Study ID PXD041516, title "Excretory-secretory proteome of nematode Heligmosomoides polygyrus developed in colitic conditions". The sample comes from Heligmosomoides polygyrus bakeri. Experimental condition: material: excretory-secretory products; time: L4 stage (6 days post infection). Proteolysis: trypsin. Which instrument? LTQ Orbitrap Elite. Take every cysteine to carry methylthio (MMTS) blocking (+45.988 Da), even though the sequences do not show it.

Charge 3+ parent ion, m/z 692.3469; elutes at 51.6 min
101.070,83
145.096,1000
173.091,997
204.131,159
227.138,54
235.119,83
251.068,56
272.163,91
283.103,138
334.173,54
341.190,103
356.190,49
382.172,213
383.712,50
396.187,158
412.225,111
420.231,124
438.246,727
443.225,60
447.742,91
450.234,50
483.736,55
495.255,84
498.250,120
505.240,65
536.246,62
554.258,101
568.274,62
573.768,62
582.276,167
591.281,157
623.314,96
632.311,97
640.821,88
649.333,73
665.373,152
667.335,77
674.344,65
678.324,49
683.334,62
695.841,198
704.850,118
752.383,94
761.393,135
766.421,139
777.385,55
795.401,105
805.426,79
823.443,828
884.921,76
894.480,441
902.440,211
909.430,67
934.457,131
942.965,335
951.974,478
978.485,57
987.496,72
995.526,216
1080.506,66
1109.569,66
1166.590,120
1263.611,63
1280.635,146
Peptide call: TAVNGQ[Ammonia-loss]LQNGNTAGTNLPHGK
Conf.: 70%
Not ruled out: TAVN[Ammonia-loss]GQLQNGNTAGTNLPHGK (20%)
Same sequence; the site is what is uncertain.
Observed mass: 2074.019 Da
Peaks accounted for for the leading candidate: 101.070 -> imm Q, 145.096 -> a2, 173.091 -> b2, 204.131 -> y2, 235.119 -> internal PH, 272.163 -> b3, 283.103 -> internal NGQ[Ammonia-loss], 341.190 -> y3, 356.190 -> internal LQN, 382.172 -> internal VNGQ[Ammonia-loss], 383.712 -> y7^2, 396.187 -> internal NGQ[Ammonia-loss]L, 412.225 -> y8^2, 438.246 -> y4, 443.225 -> b5, 447.742 -> y9^2, 536.246 -> b6-H2O, 554.258 -> b6, 632.311 -> y13-NH3^2, 640.821 -> y13^2, 649.333 -> b7-H2O, 665.373 -> y6, 667.335 -> b7, 695.841 -> y14-H2O^2, 704.850 -> y14^2, 752.383 -> y15-H2O^2, 761.393 -> y15^2, 766.421 -> y7, 777.385 -> b8-H2O, 795.401 -> b8, 805.426 -> y8-H2O, 823.443 -> y8, 894.480 -> y9, 902.440 -> y18^2, 942.965 -> y19-H2O^2, 951.974 -> y19^2, 987.496 -> y20^2, 995.526 -> y10, 1080.506 -> b11, 1109.569 -> y11, 1166.590 -> y12, 1263.611 -> y13-NH3, 1280.635 -> y13